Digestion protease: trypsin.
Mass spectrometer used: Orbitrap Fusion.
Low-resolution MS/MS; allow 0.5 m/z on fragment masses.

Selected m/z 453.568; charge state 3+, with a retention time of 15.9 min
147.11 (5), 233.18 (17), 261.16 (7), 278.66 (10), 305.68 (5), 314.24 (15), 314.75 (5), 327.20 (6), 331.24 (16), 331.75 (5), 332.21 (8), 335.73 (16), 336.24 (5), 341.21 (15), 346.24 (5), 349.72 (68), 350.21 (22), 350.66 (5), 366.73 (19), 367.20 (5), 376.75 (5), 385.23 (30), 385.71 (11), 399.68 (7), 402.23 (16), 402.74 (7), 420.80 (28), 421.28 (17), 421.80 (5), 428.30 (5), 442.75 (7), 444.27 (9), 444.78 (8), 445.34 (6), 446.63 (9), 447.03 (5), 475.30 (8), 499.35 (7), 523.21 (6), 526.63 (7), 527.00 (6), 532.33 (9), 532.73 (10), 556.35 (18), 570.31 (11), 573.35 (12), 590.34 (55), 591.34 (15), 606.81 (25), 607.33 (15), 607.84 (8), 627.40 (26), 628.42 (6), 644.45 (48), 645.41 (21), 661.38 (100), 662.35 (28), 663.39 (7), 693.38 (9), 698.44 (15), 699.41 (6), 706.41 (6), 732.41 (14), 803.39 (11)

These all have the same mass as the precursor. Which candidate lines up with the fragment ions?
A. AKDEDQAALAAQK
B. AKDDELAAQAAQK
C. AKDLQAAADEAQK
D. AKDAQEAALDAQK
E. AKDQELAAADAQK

(C)

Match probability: 99%
Identified fragments:
147.11	y1
346.24	y3
475.30	y4
590.34	y5
661.38	y6
331.24	y6 2+
732.41	y7
366.73	y7 2+
803.39	y8
402.23	y8 2+
644.45	y12 2+
428.30	b4
556.35	b5
278.66	b5 2+
627.40	b6
314.24	b6 2+
698.44	b7
349.72	b7 2+
385.23	b8 2+
442.75	b9 2+
606.81	b12 2+
591.34	y5 M+1
628.42	b6 M+1
662.35	y6 M+1
699.41	b7 M+1